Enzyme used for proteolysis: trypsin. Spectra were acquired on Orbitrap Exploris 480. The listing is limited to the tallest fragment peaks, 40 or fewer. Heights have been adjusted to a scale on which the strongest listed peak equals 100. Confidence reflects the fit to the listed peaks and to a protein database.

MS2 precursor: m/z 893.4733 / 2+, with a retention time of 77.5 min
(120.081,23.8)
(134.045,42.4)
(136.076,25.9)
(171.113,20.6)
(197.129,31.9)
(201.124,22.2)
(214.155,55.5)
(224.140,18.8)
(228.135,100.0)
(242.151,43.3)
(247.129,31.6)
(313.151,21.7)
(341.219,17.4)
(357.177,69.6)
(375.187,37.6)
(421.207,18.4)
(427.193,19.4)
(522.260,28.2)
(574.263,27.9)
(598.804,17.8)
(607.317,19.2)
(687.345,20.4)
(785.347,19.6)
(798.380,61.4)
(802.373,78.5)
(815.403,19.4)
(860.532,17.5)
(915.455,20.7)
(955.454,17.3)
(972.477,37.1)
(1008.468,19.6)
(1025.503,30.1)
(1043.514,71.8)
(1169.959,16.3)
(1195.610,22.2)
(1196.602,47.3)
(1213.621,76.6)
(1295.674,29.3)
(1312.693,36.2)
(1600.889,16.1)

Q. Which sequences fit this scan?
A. {"QLPNTNFLDLGVVQLD": "99%"}

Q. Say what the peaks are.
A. immonium F = 120.081, y1+ = 134.045, internal-LG = 171.113, a2+ = 214.155, b2-H2O+ = 224.140, internal-VQ = 228.135, b2+ = 242.151, y2+ = 247.129, internal-PNT = 313.151, internal-VQL = 341.219, y3-H2O+ = 357.177, y3+ = 375.187, internal-PNTN = 427.193, internal-PNTNF = 574.263, internal-PNTNFL = 687.345, b7-NH3+ = 798.380, b7+ = 815.403, b9-H2O+ = 1025.503, b9+ = 1043.514, b11-H2O+ = 1195.610, b11-NH3+ = 1196.602, b11+ = 1213.621, b12-NH3+ = 1295.674, b12+ = 1312.693

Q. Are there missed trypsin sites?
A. No, none.

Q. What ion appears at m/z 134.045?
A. m/z 134.045 corresponds to y1+, i.e. the last residue (D), charge 1+.